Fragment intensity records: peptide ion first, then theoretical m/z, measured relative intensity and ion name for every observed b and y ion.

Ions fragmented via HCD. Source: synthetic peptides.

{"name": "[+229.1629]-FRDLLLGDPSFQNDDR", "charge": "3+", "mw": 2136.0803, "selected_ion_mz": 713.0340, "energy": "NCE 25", "m_z": [175.1190, 290.1459, 324.6870, 437.7710, 489.7174, 494.3131, 519.2158, 522.8238, 580.3373, 628.8636, 647.2744, 672.3797, 745.9139, 794.3428, 809.9432, 866.9647, 924.4781, 978.4276, 981.9916, 1150.4760, 1159.6672, 1489.7281], "y": [9, 17, 8, 2, 6, 4, 1, 2, 100, 1, 2, 3, 2, 2, 1, 1, 19, 48, 8, 3, 6, 1], "ann": ["y1", "y2", "b3 2+", "b5 2+", "y8 2+", "b6 2+", "y4", "b7 2+", "b8 2+", "b9 2+", "y5", "b10 2+", "b11 2+", "y6", "b12 2+", "b13 2+", "b14 2+", "y8", "b15 2+", "y10", "b8", "y13"]}

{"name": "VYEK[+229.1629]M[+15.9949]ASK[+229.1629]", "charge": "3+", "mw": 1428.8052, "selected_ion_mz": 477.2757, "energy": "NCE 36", "m_z": [263.1390, 341.1938, 375.2234, 376.2757, 392.1816, 463.3078, 519.8228, 534.3448, 584.3440, 665.8757, 681.3802, 749.4395], "y": [24, 1, 5, 37, 3, 100, 29, 61, 32, 12, 12, 5], "ann": ["b2", "y4 2+", "b4 2+", "y1", "b3", "y2", "y5 2+", "y3", "y6 2+", "y7 2+", "y4", "b4"]}

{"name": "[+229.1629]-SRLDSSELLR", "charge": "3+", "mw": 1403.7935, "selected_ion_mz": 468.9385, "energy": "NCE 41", "m_z": [175.1190, 237.1553, 288.2030, 293.6974, 317.2022, 351.2108, 394.7268, 401.2871, 438.2429, 473.3033, 502.7641, 530.3297, 544.8066, 559.3062, 615.8482, 617.3617, 701.4144, 704.3937, 819.4207, 875.4784, 932.5048, 1004.5210, 1117.6051], "y": [100, 32, 16, 3, 9, 66, 6, 32, 18, 3, 72, 16, 2, 11, 5, 20, 3, 38, 17, 2, 8, 11, 1], "ann": ["y1", "b2 2+", "y2", "b3 2+", "b1", "b4 2+", "b5 2+", "y3", "b6 2+", "b2", "b7 2+", "y4", "y9 2+", "b8 2+", "b9 2+", "y5", "b4", "y6", "y7", "b6", "y8", "b7", "b8"]}

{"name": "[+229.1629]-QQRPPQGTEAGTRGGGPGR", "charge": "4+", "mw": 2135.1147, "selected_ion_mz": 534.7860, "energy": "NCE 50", "m_z": [165.1002, 175.1190, 193.6110, 232.1404, 321.6979, 329.1932, 358.2288, 386.2146, 443.2361, 482.7799, 486.2874, 500.2576, 507.7574, 511.2906, 561.8145, 586.7920, 626.3358, 650.8213, 661.8544, 690.3651, 699.3477, 740.8889, 747.8740], "y": [6, 88, 4, 8, 14, 17, 92, 22, 51, 10, 46, 100, 6, 15, 11, 15, 48, 13, 8, 17, 22, 7, 10], "ann": ["y3 2+", "y1", "y4 2+", "y2", "b3 2+", "y3", "b1", "y4", "y5", "b6 2+", "b2", "y6", "y11 2+", "b7 2+", "b8 2+", "y13 2+", "b9 2+", "y14 2+", "b10 2+", "b11 2+", "y15 2+", "b12 2+", "y16 2+"]}

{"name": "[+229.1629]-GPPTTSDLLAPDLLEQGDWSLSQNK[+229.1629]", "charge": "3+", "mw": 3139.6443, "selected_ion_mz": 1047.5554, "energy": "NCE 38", "m_z": [287.1917, 376.2757, 384.2444, 490.3187, 582.3448, 618.3773, 683.3926, 696.3595, 705.4092, 770.4246, 818.4933, 885.4515, 905.5254, 998.5356, 1091.6046, 1111.6196, 1182.6567, 1206.6316, 1263.6531, 1391.7117], "y": [10, 56, 5, 43, 14, 32, 11, 7, 69, 8, 25, 100, 41, 61, 14, 58, 70, 6, 17, 8], "ann": ["b1", "y1", "b2", "y2", "b4", "y3", "b5", "y10 2+", "y4", "b6", "y5", "b7", "y6", "b8", "y7", "b9", "b10", "y8", "y9", "y10"]}

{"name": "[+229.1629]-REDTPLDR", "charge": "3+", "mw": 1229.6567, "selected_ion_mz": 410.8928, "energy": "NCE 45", "m_z": [175.1190, 193.6393, 250.6450, 258.1606, 290.1459, 315.6741, 366.1979, 386.2713, 403.2299, 414.7243, 500.2827, 515.3139, 601.3304, 630.3409], "y": [100, 24, 2, 11, 12, 64, 7, 4, 19, 2, 17, 4, 6, 4], "ann": ["y1", "b1 2+", "y4 2+", "b2 2+", "y2", "b3 2+", "b4 2+", "b1", "y3", "b5 2+", "y4", "b2", "y5", "b3"]}

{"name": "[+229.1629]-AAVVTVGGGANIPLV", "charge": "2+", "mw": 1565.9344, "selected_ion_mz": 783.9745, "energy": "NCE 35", "m_z": [231.1703, 301.2073, 328.2231, 372.2444, 471.3128, 570.3813, 671.4290, 770.4974, 827.5188, 884.5403, 941.5618, 1012.5989, 1126.6418, 1239.7258], "y": [33, 14, 100, 18, 51, 75, 89, 56, 28, 20, 26, 32, 78, 28], "ann": ["y2", "b1", "y3", "b2", "b3", "b4", "b5", "b6", "b7", "b8", "b9", "b10", "b11", "b12"]}

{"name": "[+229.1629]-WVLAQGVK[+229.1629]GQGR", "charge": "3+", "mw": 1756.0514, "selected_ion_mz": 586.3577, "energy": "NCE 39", "m_z": [175.1190, 232.1404, 360.1990, 387.7428, 416.2495, 417.2205, 437.2770, 465.7878, 515.3179, 529.8170, 565.3356, 621.8776, 628.4020, 670.9264, 671.4119, 699.4391, 763.4664, 774.4783, 791.9771, 827.4977, 873.5468, 884.5192, 930.5682, 983.5876, 1058.6268, 1129.6639, 1242.7479, 1341.8164], "y": [46, 15, 10, 12, 88, 27, 6, 23, 97, 16, 44, 72, 68, 32, 100, 58, 10, 12, 26, 13, 2, 17, 18, 6, 11, 16, 12, 4], "ann": ["y1", "y2", "y3", "y5 2+", "b1", "y4", "y6 2+", "y7 2+", "b2", "y8 2+", "y9 2+", "y10 2+", "b3", "b8 2+", "y11 2+", "b4", "b10 2+", "y5", "b11 2+", "b5", "y6", "b6", "y7", "b7", "y8", "y9", "y10", "y11"]}